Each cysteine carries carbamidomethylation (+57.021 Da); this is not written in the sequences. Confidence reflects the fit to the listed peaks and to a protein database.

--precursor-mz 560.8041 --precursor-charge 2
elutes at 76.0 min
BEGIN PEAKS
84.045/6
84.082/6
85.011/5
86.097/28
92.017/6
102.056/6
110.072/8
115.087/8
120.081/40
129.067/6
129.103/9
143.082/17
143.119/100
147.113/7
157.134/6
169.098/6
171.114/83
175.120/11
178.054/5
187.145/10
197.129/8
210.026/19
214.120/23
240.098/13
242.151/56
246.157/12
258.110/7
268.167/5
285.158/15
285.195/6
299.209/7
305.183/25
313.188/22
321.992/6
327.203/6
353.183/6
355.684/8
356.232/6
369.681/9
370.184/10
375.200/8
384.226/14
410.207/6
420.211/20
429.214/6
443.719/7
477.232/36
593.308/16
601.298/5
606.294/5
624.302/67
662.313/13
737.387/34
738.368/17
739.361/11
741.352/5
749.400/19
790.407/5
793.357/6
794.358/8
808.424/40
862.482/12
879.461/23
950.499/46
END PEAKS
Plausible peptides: {"AVAAAIFGDGTK": "99%"}
Calculated monoisotopic mass: 1119.5924 Da; Matched intensity: 68%; Bonds covered: 9 of 11; Order not fixed by the main ion series: A1-V2, G10-T11
Matched peaks: imm(K-NH3) at 84.082, imm(L/I) at 86.097, internal-AA-CO at 115.087, imm(F) at 120.081, y1-H2O at 129.103, internal-AA at 143.082, a2 at 143.119, y1 at 147.113, b2 at 171.114, internal-AAA at 214.120, b3 at 242.151, a4 at 285.195, y3 at 305.183, b4 at 313.188, internal-AAAI at 327.203, a5 at 356.232, b5 at 384.226, y4 at 420.211, y5 at 477.232, y6-H2O at 606.294, y6 at 624.302, y7 at 737.387, y8-H2O at 790.407, y8 at 808.424, y9 at 879.461, y10 at 950.499
Probably co-isolated: TLDRDHFMTADEAR (3+, m/z 559.93): y1 at 175.120, y2 at 246.157, y3 at 375.200, b5 at 601.298, y6 at 662.313, y7 at 793.357

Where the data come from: The digestion used trypsin. Note that the instrument was Q Exactive.